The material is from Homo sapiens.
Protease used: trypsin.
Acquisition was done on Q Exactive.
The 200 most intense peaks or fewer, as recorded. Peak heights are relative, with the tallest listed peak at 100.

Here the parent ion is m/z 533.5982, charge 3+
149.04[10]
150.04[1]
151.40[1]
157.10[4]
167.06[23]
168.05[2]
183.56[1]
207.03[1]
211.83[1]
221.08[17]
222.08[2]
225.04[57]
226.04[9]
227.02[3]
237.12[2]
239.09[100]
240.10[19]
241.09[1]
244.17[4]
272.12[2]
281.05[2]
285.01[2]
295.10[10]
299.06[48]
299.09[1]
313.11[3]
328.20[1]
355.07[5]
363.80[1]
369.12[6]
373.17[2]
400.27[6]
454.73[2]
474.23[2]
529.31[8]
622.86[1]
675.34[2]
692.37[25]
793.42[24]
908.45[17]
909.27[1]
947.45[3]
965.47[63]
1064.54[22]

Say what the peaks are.
y2 +PK	244.17
y3 +R	400.27
y4 +E	529.31
y5 +Y	692.37
y6 +T	793.42
y7 +D	908.45
y7^2	454.73
y8 +G	965.47
y9 +V	1064.54
y5-NH3	675.34
y8-H2O	947.45
y8-H2O^2	474.23
internal-VGD	272.12
internal-VGDT	373.17

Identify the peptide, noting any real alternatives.
NTYRVGDTYERPK
P(correct): 90%

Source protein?
Fibronectin (FN1, P02751), residues 104 to 116.

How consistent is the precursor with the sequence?
Theoretical m/z = 533.6022, thus error = -7.6 ppm.